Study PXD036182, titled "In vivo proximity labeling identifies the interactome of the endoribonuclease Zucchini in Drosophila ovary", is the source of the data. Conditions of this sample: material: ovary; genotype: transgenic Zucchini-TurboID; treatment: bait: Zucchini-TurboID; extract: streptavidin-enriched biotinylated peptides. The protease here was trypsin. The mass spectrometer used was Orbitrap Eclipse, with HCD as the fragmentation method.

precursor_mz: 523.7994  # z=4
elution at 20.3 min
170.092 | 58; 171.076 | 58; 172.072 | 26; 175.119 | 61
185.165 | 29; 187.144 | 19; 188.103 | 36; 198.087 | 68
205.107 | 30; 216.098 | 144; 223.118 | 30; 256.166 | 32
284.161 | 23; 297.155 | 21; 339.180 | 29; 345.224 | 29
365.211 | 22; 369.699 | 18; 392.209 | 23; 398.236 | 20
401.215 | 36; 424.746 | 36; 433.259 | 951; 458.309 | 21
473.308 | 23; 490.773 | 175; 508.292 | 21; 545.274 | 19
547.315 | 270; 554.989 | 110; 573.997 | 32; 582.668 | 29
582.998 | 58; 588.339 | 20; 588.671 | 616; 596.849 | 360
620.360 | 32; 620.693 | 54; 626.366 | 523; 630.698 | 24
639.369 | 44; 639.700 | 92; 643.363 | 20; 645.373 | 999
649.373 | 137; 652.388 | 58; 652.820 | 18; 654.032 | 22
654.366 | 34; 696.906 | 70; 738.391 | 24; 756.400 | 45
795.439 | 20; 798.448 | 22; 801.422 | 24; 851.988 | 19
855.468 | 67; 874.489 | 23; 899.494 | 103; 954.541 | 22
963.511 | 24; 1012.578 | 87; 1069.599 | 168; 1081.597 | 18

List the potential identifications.
[+57.0215]-TGLTNRTVVIDGRGHLLGR
Chance of being right: 0.85

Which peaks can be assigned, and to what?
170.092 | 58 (unassigned); 171.076 | 58 (unassigned); 172.072 | 26 (unassigned); 175.119 | 61 (y1)
185.165 | 29 (unassigned); 187.144 | 19 (unassigned); 188.103 | 36 (a2); 198.087 | 68 (b2-H2O)
205.107 | 30 (unassigned); 216.098 | 144 (b2); 223.118 | 30 (unassigned); 256.166 | 32 (unassigned)
284.161 | 23 (unassigned); 297.155 | 21 (unassigned); 339.180 | 29 (unassigned); 345.224 | 29 (y3)
365.211 | 22 (y10 3+); 369.699 | 18 (unassigned); 392.209 | 23 (b7-H2O 2+); 398.236 | 20 (y11 3+)
401.215 | 36 (b7 2+); 424.746 | 36 (y8-NH3 2+); 433.259 | 951 (y8 2+); 458.309 | 21 (y4)
473.308 | 23 (unassigned); 490.773 | 175 (y9 2+); 508.292 | 21 (unassigned); 545.274 | 19 (unassigned)
547.315 | 270 (y10 2+); 554.989 | 110 (y15 3+); 573.997 | 32 (unassigned); 582.668 | 29 (unassigned)
582.998 | 58 (unassigned); 588.339 | 20 (y11-NH3 2+); 588.671 | 616 (y16 3+); 596.849 | 360 (y11 2+)
620.360 | 32 (unassigned); 620.693 | 54 (unassigned); 626.366 | 523 (y17 3+); 630.698 | 24 (unassigned)
639.369 | 44 (unassigned); 639.700 | 92 (unassigned); 643.363 | 20 (unassigned); 645.373 | 999 (y18 3+)
649.373 | 137 (unassigned); 652.388 | 58 (y6); 652.820 | 18 (unassigned); 654.032 | 22 (unassigned)
654.366 | 34 (unassigned); 696.906 | 70 (y13 2+); 738.391 | 24 (unassigned); 756.400 | 45 (unassigned)
795.439 | 20 (unassigned); 798.448 | 22 (unassigned); 801.422 | 24 (b7); 851.988 | 19 (unassigned)
855.468 | 67 (unassigned); 874.489 | 23 (b16 2+); 899.494 | 103 (unassigned); 954.541 | 22 (unassigned)
963.511 | 24 (y9-NH3); 1012.578 | 87 (unassigned); 1069.599 | 168 (unassigned); 1081.597 | 18 (unassigned)

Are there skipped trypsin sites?
Cleavage did not occur after R6 and R13; the total is 2.